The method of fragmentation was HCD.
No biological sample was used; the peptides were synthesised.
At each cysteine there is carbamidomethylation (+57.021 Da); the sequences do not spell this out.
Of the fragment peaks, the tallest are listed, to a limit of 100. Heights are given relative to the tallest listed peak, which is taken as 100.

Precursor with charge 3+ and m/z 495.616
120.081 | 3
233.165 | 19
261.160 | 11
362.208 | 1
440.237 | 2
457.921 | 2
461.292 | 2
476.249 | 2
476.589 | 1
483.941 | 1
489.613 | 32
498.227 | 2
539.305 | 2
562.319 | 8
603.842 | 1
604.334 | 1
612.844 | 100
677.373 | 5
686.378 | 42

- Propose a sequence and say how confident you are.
  IFTSDRLLVHQR, 99%

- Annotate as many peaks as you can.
  120.081 is immonium F, 233.165 is a2, 261.160 is b2, 362.208 is b3, 440.237 is y3, 457.921 is y11^3, 461.292 is y7^2, 489.613 is p-18^3, 539.305 is y4, 562.319 is y9^2, 603.842 is y10-18^2, 604.334 is y10-17^2, 612.844 is y10^2, 677.373 is y11-18^2, 686.378 is y11^2